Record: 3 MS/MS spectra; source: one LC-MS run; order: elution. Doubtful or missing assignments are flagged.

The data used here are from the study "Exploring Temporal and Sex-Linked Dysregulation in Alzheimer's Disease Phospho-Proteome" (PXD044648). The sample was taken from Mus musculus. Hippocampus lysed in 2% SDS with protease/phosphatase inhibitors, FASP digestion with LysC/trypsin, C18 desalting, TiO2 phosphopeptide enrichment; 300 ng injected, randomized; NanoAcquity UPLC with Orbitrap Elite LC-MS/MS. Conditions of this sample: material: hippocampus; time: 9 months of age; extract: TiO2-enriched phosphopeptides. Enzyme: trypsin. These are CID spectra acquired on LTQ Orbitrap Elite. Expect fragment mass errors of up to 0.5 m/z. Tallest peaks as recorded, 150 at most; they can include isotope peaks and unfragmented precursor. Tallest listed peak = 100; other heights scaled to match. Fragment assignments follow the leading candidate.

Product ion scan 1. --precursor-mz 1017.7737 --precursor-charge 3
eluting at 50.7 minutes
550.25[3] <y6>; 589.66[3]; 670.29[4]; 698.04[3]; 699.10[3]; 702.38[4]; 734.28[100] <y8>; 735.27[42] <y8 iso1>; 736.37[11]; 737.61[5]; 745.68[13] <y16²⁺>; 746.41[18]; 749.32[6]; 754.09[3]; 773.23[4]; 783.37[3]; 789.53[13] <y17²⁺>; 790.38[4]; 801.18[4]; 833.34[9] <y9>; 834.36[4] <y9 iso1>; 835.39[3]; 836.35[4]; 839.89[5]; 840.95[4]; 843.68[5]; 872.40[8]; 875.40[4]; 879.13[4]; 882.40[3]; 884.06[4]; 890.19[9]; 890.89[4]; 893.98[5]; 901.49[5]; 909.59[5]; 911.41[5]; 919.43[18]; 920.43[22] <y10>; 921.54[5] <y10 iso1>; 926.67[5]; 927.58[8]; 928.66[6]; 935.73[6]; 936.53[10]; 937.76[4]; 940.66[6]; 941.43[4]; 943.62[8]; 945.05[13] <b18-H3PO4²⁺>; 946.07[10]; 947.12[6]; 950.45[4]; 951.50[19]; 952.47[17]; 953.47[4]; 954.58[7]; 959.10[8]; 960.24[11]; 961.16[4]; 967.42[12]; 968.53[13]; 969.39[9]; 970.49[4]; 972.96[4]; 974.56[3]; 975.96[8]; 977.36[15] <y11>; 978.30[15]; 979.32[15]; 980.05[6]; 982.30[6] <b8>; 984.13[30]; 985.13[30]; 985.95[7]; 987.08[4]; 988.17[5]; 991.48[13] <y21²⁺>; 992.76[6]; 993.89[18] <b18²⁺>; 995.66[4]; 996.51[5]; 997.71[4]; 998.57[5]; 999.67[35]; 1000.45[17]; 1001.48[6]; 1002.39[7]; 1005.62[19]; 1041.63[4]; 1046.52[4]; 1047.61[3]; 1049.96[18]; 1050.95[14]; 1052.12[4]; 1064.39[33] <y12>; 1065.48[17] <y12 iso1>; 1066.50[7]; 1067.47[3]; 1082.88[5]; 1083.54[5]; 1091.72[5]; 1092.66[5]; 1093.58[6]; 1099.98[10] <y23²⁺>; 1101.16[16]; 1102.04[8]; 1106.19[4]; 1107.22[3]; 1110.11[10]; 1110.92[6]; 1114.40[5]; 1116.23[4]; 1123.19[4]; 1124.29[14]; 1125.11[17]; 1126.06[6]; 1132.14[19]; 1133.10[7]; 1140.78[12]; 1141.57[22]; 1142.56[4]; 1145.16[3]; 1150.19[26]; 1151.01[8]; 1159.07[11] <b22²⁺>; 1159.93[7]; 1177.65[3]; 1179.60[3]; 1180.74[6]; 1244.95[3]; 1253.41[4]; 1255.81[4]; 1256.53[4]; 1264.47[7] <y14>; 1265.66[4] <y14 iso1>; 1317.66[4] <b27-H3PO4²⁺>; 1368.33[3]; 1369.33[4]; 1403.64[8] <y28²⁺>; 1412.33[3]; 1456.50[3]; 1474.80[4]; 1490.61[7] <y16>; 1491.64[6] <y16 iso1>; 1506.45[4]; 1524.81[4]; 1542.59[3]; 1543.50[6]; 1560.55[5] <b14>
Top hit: EDKS[+79.9663]PSEESTTTTSPESISGSVPSSGSSGR with an M+1 precursor - 75%; EDKSPS[+79.9663]EESTTTTSPESISGSVPSSGSSGR with an M+1 precursor - 20%
Too few site-determining ions to place the modification firmly.
Protein match: UV excision repair protein RAD23 homolog A (Rad23a, P54726)
Protein's organism: Mus musculus

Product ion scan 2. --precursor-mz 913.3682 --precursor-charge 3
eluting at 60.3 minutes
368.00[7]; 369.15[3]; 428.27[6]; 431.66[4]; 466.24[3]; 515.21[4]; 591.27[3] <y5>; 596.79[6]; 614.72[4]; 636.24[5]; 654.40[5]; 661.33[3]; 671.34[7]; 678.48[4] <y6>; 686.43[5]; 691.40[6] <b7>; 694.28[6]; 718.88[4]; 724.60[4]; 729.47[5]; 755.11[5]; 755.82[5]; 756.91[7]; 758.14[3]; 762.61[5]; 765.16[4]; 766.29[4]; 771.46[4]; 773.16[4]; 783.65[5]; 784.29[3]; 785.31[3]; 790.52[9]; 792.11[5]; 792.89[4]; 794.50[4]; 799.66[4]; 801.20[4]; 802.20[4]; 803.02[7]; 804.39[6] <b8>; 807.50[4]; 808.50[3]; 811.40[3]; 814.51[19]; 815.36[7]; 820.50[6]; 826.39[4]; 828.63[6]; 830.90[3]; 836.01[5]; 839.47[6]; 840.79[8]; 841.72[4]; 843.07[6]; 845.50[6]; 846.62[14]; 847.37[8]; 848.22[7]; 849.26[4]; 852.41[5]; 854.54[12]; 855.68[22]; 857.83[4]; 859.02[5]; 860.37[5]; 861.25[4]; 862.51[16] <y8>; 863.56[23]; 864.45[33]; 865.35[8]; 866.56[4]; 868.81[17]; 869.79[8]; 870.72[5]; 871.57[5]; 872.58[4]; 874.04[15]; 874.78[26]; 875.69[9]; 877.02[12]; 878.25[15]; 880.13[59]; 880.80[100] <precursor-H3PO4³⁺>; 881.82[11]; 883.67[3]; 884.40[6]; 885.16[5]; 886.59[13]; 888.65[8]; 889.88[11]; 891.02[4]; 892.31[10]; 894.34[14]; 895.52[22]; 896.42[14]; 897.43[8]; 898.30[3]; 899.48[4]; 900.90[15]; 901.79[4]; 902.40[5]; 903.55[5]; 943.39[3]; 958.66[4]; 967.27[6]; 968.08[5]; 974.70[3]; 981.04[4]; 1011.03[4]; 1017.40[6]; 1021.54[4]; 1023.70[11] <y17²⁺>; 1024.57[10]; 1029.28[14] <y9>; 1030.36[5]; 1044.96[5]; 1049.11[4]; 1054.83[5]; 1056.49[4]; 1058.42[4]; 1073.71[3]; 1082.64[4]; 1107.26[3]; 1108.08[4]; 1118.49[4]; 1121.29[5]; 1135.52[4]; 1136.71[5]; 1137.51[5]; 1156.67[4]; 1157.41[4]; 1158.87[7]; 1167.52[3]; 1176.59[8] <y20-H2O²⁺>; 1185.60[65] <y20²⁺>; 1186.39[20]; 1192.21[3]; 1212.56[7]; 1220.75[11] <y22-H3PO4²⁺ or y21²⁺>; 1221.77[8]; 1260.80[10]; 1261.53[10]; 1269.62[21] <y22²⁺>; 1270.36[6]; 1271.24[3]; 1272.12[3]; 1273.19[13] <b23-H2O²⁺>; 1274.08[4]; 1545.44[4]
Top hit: AQPAPPELNS[+79.9663]ESEDYS[+79.9663]PSSSETVR with an M+1 precursor - 55%; AQPAPPELNSES[+79.9663]EDYS[+79.9663]PSSSETVR with an M+1 precursor - 20%; AQPAPPELNSESEDY[+79.9663]S[+79.9663]PSSSETVR with an M+1 precursor - 10%; something else - 15%
Too few site-determining ions to place the modification firmly.
Protein match: Serine/threonine-protein kinase DCLK1 (Dclk1, Q9JLM8)
Protein's organism: Mus musculus

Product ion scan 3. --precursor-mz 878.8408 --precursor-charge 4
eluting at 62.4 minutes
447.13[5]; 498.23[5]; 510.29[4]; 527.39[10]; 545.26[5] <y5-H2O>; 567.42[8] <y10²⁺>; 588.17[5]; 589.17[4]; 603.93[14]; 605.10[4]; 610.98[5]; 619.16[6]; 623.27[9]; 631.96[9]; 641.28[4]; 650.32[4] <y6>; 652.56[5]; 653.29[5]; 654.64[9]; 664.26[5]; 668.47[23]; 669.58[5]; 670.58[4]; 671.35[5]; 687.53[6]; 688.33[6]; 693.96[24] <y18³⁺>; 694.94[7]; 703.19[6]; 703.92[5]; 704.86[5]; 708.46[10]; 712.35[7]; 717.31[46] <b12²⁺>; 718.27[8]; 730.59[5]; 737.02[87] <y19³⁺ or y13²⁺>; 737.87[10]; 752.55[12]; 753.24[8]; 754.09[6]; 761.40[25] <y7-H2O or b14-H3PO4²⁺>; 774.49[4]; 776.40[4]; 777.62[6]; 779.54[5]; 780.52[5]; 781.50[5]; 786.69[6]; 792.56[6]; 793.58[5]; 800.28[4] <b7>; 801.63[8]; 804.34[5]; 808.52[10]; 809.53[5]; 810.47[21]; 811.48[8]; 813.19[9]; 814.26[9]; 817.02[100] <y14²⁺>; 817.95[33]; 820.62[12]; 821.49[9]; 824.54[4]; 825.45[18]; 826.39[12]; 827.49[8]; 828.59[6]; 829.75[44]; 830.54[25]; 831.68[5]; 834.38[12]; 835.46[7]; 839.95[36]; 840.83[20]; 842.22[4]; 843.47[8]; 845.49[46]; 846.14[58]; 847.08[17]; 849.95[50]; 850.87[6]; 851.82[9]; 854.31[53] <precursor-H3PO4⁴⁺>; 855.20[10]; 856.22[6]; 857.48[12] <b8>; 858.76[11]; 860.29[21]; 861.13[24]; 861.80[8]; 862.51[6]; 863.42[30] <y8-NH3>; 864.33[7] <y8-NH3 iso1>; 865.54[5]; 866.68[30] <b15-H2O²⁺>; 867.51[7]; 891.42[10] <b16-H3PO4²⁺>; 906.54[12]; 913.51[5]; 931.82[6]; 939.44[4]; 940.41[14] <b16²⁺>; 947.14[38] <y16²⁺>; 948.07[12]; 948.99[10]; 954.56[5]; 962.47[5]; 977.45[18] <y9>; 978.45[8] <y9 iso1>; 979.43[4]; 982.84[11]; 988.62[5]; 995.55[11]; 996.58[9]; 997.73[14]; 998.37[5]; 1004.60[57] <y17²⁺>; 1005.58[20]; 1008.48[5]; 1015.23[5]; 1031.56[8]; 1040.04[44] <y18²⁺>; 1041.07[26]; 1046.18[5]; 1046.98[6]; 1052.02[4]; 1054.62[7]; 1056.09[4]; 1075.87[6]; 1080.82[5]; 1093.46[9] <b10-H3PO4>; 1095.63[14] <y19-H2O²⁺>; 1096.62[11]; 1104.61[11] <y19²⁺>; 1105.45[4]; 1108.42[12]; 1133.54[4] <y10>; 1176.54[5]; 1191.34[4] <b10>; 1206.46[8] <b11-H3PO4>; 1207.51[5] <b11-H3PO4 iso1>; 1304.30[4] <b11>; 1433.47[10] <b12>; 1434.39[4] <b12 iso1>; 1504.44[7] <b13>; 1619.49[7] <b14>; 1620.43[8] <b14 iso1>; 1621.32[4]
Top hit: VPTEEEDGS[+79.9663]S[+79.9663]LEADMEC[+57.0215]PNQRPTESSDVDK with an M+1 precursor - 50%; VPT[+79.9663]EEEDGSS[+79.9663]LEADMEC[+57.0215]PNQRPTESSDVDK with an M+1 precursor - 30%; VPT[+79.9663]EEEDGS[+79.9663]SLEADMEC[+57.0215]PNQRPTESSDVDK with an M+1 precursor - 10%
Too few site-determining ions to place the modification firmly.
Protein match: Heat shock protein 105 kDa (Hsph1, Q61699)
Protein's organism: Mus musculus